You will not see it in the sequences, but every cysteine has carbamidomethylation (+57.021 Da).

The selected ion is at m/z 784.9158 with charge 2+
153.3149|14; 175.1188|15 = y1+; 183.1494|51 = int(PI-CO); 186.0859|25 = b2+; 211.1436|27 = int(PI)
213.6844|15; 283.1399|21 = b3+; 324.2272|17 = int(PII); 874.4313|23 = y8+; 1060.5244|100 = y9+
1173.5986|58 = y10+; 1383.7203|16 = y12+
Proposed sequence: ANPIIWSQQAVADR
Estimated confidence: highly likely
Mods: none
Molecular formula: C69H109N21O21
Theoretical neutral mass: 1567.8107 Da
Mass error: +4.0 ppm
Backbone bonds with an ion: 6 of 13
Residues the ladder does not order: A1-N2, S7-D13

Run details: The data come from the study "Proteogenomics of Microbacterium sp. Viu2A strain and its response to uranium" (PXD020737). In terms of species, the sample is from Microbacterium sp. The sample: strain: Viu2A. Digestion enzyme: trypsin. Instrument: Q Exactive HF.